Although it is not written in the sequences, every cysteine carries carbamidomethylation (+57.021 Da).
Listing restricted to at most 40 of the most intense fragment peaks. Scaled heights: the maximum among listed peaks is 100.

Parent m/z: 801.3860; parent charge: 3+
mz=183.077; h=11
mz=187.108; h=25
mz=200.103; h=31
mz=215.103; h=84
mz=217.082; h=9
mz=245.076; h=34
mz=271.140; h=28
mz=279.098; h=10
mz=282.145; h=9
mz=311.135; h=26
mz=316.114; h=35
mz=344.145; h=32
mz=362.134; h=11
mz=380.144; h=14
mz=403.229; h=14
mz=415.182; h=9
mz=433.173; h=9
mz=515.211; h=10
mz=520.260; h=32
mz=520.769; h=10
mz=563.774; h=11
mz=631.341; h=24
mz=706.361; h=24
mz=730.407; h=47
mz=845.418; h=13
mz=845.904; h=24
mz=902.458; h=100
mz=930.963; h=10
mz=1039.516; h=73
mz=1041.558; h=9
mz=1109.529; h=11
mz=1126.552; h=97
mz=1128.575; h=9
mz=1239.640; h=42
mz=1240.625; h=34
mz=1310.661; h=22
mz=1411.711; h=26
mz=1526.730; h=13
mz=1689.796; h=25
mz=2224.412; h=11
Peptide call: VDEAQAVYDTALSHGDVVEVER [almost certain, 99%]
Mods: none | Elemental formula: C102H160N28O39 | Theoretical neutral mass: 2401.1397 Da | From protein: Paraflagellar rod component (LMXM_09_1320, E9AMY4) | Taxon: Leishmania mexicana | Measured neutral mass: 2401.136 Da | Order not fixed by the main ion series: V1-D2, Q5-V7, G15-D16, V18-E19, V20-R22
Fragment ions: 403.229 y(3) +VER, 631.341 y(5) +VE, 730.407 y(6) +V, 902.458 y(8) +GD, 1039.516 y(9) +H, 520.260 y(9)^2+, 1126.552 y(10) +S, 563.774 y(10)^2+, 1239.640 y(11) +L, 1310.661 y(12) +A, 1411.711 y(13) +T, 706.361 y(13)^2+, 1526.730 y(14) +D, 1689.796 y(15) +Y, 845.418 y(15)^2+, 215.103 b(2) +VD, 344.145 b(3) +E, 415.182 b(4) +A, 1109.529 y(10)-NH3, 187.108 a(2), 200.103 int AQ, 217.082 int DT, 245.076 int DE, 271.140 int AQA, 279.098 int YD, 316.114 int DEA, 362.134 int YDT-H2O, 380.144 int YDT

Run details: The sample derives from Leishmania mexicana MHOM/GT/2001/U1103. The protease used was trypsin. MS2 spectra: HCD, acquired on Q Exactive.